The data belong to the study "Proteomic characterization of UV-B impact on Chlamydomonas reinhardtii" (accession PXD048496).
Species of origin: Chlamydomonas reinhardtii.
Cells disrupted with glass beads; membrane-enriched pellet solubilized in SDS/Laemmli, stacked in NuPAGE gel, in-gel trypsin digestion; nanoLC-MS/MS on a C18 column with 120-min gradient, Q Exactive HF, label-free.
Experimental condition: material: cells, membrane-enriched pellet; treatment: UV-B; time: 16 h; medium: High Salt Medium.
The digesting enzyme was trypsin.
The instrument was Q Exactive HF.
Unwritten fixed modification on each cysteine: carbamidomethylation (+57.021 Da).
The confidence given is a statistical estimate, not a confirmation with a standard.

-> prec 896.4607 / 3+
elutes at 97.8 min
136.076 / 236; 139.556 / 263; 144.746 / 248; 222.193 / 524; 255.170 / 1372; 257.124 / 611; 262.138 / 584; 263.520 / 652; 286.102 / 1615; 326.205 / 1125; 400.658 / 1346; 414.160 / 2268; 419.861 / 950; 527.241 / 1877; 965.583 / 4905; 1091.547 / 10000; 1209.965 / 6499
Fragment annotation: 257.124 = QQ internal, 286.102 = b2, 414.160 = b3, 527.241 = b4, 1091.547 = y10
Match: (fo)-EQQLQLPAFPTTTIGSFPQTAEVR, probability 40%
Measured neutral mass: 2686.360 Da